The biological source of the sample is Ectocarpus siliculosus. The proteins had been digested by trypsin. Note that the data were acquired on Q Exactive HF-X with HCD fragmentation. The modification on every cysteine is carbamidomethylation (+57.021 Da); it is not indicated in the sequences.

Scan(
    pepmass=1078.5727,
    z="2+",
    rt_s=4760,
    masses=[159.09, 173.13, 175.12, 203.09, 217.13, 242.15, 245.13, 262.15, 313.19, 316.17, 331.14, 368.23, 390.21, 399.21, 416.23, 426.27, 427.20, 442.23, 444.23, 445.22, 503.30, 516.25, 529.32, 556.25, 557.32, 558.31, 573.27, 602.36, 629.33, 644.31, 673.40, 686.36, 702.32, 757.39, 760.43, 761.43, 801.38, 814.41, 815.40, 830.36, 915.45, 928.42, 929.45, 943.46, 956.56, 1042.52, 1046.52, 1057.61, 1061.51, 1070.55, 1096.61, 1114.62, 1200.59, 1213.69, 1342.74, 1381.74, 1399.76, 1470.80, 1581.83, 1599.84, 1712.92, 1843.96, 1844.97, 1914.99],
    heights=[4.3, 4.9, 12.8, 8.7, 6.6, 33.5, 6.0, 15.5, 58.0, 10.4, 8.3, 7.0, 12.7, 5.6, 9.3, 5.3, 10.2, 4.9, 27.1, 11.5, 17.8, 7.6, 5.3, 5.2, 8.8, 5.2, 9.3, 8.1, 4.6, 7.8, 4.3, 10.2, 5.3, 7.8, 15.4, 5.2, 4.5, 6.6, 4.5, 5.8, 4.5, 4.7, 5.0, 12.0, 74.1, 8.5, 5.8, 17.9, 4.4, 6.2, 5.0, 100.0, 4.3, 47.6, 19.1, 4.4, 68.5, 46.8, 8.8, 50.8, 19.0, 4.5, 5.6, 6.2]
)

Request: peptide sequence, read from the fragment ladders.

The precursor sits at m/z 1078.5727 with charge 2+, so the neutral mass is 2155.131 Da.

From a start of water plus a proton (19.018), the y ions read from the C-terminal end:
y1 175.12: +156.10 = R
y2 262.15: +87.03 = S
y3 390.21: +128.06 = Q
y4 503.30: +113.09 = L/I
y5 602.36: +99.06 = V
y6 673.40: +71.04 = A
y7 760.43: +87.03 = S
y9 956.56: +196.13 = a mass that would fit P + V
y10 1057.61: +101.05 = T
y11 1114.62: +57.01 = G
y12 1213.69: +99.07 = V
y13 1342.74: +129.05 = E
y14 1399.76: +57.02 = G
y15 1470.80: +71.04 = A
y16 1599.84: +129.04 = E
y17 1712.92: +113.08 = L/I
y18 1843.96: +131.04 = M
y19 1914.99: +71.03 = A
Remaining mass between the last y ion and MH+: 241.15 = a mass that would fit L/I + Q

b ions in order from the N-terminus, measured from a proton (1.007):
b2 242.15: +241.14 = a mass that would fit L/I + Q
b3 313.19: +71.04 = A
b4 444.23: +131.04 = M
b6 686.36: +242.13 = a mass that would fit E + L/I, or K + N
b7 757.39: +71.03 = A
b8 814.41: +57.02 = G
b9 943.46: +129.05 = E
b10 1042.52: +99.06 = V
b12 1200.59: +158.07 = a mass that would fit A + S, or G + T

Together the steps give {241.14}AMLEAGEVGT{196.13}SAVLQSR, with each open stretch written as its mass. L = Leu or Ile.

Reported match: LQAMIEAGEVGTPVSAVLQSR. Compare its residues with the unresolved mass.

LQ weighs 241.143, for the gap of 241.14.
PV weighs 196.121, for the gap of 196.13.
Calculated mass 2155.131 Da; observed 2155.131 Da.

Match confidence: 0.99
Labelled peaks: 1114.62 y11, 956.56 y9, 1399.76 y14, 313.19 b3, 1599.84 y16, 1213.69 y12, 1470.80 y15, 242.15 b2, 444.23 b4, 1342.74 y13, 1712.92 y17, 1057.61 y10, 503.30 y4, 262.15 y2, 760.43 y7, 175.12 y1, 390.21 y3, 943.46 b9, 316.17 int AMI, 427.20 b4-NH3, 686.36 b6, 416.23 a4, 1581.83 y16-H2O, 203.09 int AM, 1042.52 b10, 331.14 int QAM, 602.36 y5, 757.39 b7, 814.41 b8, 1914.99 y19, 1844.97 y18 iso1, 1096.61 y11-H2O, 1843.96 y18, 1381.74 y14-H2O, 673.40 y6, 1200.59 b12